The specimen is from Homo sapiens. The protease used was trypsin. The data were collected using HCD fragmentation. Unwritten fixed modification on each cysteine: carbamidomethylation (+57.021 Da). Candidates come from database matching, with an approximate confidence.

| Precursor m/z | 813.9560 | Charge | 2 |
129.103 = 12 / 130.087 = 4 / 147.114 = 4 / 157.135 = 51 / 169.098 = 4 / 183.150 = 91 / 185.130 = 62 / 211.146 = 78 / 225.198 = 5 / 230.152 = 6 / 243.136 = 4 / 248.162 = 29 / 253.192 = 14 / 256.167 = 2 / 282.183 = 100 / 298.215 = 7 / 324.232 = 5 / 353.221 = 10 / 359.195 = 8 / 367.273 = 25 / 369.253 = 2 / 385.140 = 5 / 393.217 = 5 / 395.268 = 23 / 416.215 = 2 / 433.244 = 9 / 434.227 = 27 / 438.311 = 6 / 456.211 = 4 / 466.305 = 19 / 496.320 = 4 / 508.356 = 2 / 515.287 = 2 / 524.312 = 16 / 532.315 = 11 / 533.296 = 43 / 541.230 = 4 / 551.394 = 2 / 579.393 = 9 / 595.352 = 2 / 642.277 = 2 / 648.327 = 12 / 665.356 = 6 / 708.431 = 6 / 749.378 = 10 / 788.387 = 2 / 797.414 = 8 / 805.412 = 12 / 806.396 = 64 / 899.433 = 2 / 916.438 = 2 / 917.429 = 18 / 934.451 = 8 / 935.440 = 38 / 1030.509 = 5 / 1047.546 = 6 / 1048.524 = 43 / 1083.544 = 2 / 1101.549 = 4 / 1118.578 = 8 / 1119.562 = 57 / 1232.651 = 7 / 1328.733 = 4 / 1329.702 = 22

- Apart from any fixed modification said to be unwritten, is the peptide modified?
  Yes, it is modified: deamidation on Q14.

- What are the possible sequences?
  ALIPLALEGTDVGQ(deam)TK
Reliability: almost certain

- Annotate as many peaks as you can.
  282.183 [internal-PLA] | 183.150 [internal-IP-CO] | 211.146 [internal-IP] | 806.396 [y(8)] | 185.130 [b(2)] | 1119.562 [y(11)] | 157.135 [a(2)] | 1048.524 [y(10)] | 533.296 [y(5)] | 935.440 [y(9)] | 248.162 [y(2)] | 434.227 [y(4)] | 367.273 [a(4)] | 395.268 [b(4)] | 1329.702 [y(13)] | 917.429 [y(9)-H2O] | 524.312 [internal-PLALE] | 129.103 [y(1)-H2O] | 648.327 [y(6)] | 749.378 [y(7)] | 579.393 [b(6)] | 359.195 [y(3)-H2O] | 298.215 [b(3)] | 1232.651 [y(12)] | 665.356 [y(13)(2+)] | 230.152 [y(2)-H2O] | 324.232 [internal-LIP] | 1030.509 [y(10)-H2O] | 147.114 [y(1)] | 130.087 [y(1)-NH3] | 1101.549 [y(11)-H2O] | 243.136 [internal-LE] | 515.287 [y(5)-H2O] | 508.356 [b(5)] | 788.387 [y(8)-H2O] | 551.394 [a(6)] | 416.215 [y(4)-H2O]

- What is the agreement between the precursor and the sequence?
  The error is +6.0 ppm, given a calculated m/z of 813.9511.